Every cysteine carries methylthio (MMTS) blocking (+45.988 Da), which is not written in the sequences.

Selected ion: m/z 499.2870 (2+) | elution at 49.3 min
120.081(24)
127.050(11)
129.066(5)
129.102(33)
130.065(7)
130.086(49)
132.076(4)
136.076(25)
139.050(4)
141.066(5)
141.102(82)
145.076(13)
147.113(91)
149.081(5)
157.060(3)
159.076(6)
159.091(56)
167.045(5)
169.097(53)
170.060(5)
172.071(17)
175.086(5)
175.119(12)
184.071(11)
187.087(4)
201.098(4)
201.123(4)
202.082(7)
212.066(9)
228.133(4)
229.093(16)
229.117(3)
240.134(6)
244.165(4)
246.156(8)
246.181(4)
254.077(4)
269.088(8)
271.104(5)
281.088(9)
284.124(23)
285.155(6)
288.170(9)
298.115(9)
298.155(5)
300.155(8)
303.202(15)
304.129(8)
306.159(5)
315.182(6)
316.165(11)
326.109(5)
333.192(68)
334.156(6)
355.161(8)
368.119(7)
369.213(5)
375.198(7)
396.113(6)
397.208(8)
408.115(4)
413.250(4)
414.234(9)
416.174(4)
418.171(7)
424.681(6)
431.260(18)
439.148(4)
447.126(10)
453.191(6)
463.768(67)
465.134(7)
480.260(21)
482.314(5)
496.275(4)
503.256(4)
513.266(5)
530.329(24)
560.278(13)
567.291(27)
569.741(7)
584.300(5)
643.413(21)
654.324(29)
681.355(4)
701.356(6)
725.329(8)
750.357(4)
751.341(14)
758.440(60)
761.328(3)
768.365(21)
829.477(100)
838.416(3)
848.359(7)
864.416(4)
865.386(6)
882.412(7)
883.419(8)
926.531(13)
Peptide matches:
1. APADIVQGVK - 99%
Mods: none
Chemical formula: C44H76N12O14
Calculated monoisotopic mass: 996.5604 Da
Share of listed intensity explained: 50%
Taxon: Marchantia polymorpha
Order taken from the database: none
Peaks accounted for:
129.102 y1-H2O+
130.086 y1-NH3+
141.102 a2+
147.113 y1+
169.097 b2+
201.123 internal DI-CO
228.133 internal VQ
229.117 internal DI
240.134 b3+
246.181 y2+
284.124 internal PAD
285.155 internal VQG
300.155 internal ADI
303.202 y3+
355.161 b4+
397.208 internal PADI
413.250 y4-H2O+
414.234 y4-NH3+
431.260 y4+
463.768 y9++
496.275 internal PADIV
530.329 y5+
643.413 y6+
758.440 y7+
829.477 y8+
926.531 y9+

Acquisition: In terms of species, the sample is from Marchantia polymorpha. Enzyme used for proteolysis: trypsin. MS instrument: Orbitrap Exploris 480 | fragmentation: HCD.